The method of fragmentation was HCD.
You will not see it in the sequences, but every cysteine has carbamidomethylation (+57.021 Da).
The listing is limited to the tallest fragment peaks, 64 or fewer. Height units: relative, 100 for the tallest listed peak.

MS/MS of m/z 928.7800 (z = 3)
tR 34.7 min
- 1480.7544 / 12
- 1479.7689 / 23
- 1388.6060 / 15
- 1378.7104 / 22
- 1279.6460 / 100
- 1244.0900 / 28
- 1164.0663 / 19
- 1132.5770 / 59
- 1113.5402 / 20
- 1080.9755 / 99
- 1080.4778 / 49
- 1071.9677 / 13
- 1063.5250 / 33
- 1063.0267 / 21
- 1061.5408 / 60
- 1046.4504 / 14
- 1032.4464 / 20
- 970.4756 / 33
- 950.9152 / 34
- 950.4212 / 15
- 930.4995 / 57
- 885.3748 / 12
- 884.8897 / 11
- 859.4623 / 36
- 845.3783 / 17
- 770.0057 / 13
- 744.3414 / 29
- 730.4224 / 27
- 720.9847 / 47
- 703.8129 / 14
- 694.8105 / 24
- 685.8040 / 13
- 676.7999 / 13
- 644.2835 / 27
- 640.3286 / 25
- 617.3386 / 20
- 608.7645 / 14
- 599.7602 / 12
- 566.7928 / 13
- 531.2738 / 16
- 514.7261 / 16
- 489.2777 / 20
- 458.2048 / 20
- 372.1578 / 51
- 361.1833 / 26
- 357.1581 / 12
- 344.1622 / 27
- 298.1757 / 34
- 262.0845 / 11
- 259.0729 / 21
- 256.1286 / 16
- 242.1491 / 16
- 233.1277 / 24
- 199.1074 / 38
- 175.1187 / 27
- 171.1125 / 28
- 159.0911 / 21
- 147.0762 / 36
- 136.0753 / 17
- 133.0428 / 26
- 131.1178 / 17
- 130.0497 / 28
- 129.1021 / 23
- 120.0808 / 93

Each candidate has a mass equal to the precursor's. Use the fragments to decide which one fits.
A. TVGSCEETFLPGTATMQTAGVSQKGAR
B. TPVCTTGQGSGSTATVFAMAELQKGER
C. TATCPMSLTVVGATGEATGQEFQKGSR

Choice B, TPVCTTGQGSGSTATVFAMAELQKGER. For the b and y ions, the match counts are 1 for A, 25 for B and 1 for C.

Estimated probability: 0.99
Fragment matches: 120.0808 = F immonium, 133.0428 = C(cam) immonium, 171.1125 = a2, 175.1187 = y1, 199.1074 = b2, 242.1491 = internal LQ, 262.0845 = internal CT, 298.1757 = b3, 357.1581 = internal PVC, 361.1833 = y3, 458.2048 = b4, 489.2777 = y4, 531.2738 = y9^2, 566.7928 = y10^2, 617.3386 = y5, 640.3286 = y11^2, 730.4224 = y6, 845.3783 = b8, 859.4623 = y7, 885.3748 = b9-NH3, 930.4995 = y8, 970.4756 = y19^2, 1046.4504 = b11, 1061.5408 = y9, 1063.0267 = y21^2, 1063.5250 = y21^2 13C, 1113.5402 = y22^2, 1132.5770 = y10, 1164.0663 = y23^2, 1244.0900 = y24^2, 1279.6460 = y11, 1378.7104 = y12, 1388.6060 = b15-H2O, 1479.7689 = y13